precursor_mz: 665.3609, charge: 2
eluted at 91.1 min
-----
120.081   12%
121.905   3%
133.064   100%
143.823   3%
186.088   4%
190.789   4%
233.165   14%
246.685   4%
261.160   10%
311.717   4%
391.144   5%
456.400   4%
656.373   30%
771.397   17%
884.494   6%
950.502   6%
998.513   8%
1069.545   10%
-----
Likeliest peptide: FLANIDPVDVAR
Est. probability: 90%
Alternatives: none
Monoisotopic mass: 1328.7089 Da
Matched intensity: 45%
Cleavages seen: 5 of 11
Precursor neutral mass: 1328.707 Da
Stretches of unproven order: F1-L2, I5-D6, V8-R12
Ion assignments: 656.373 -> y6 | 884.494 -> y8 | 998.513 -> y9 | 1069.545 -> y10 | 261.160 -> b2 | 771.397 -> b7 | 233.165 -> a2 | 186.088 -> int(AN) | 120.081 -> immonium F

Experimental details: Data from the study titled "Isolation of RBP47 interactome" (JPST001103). Taxon: Arabidopsis thaliana. Experimental condition: material: leaf; extract: anti-GFP immunoprecipitate, on-bead tryptic digest. Enzyme used for proteolysis: trypsin. MS used: LTQ Orbitrap.